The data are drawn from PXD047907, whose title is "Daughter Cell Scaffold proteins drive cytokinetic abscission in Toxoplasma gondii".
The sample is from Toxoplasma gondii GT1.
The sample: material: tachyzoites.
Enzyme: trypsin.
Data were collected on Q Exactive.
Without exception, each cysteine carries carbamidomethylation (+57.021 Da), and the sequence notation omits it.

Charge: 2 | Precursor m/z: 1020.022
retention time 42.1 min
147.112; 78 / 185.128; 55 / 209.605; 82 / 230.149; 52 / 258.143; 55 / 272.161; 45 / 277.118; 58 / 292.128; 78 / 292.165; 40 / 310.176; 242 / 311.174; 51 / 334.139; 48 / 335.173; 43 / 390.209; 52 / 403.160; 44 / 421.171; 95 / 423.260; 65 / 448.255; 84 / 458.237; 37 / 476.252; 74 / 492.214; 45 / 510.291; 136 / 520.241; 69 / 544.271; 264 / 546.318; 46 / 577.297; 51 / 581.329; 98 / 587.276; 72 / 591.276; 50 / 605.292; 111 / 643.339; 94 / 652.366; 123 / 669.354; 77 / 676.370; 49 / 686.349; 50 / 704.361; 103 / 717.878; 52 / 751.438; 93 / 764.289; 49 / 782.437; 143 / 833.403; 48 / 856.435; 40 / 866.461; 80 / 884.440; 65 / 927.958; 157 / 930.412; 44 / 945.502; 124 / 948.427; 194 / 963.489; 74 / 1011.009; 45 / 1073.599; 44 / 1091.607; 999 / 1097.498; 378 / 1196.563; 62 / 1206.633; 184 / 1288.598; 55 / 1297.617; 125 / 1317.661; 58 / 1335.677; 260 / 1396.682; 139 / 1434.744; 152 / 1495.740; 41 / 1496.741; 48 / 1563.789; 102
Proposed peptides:
1. LASGFEVEDPKDVAASLYK	99%
Molecular formula: C92H143N21O31
Theoretical neutral mass: 2038.0259 Da
Matched intensity: 68%
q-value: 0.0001
Protein: Putative heat shock protein 90 (TGGT1_244560, S7VTT7)
Location: 775-793
Protein's organism: Toxoplasma gondii
Measured neutral mass: 2038.029 Da
Residues the ladder does not order: L1-A2, G4-F5, P10-K11
Peak identities:
147.11 y1
185.13 b2
272.16 b3
277.12 internal-FE
292.13 internal-SGF
292.17 y2-H2O
310.18 y2
311.17 b4-H2O
334.14 internal-GFE
421.17 internal-SGFE
423.26 y3
448.26 a5
458.24 b5-H2O
476.25 b5
510.29 y4
577.30 a6
581.33 y5
587.28 b6-H2O
605.29 b6
652.37 y6
676.37 a7
686.35 b7-H2O
704.36 b7
717.88 y13++
751.44 y7
833.40 b8
856.44 b17-H2O++
866.46 y8
884.44 y16++
927.96 y17++
930.41 b9-H2O
948.43 b9
1011.01 prec-H2O++
1073.60 y10-H2O
1091.61 y10
1206.63 y11
1288.60 b12
1317.66 y12-H2O
1335.68 y12
1434.74 y13
1563.79 y14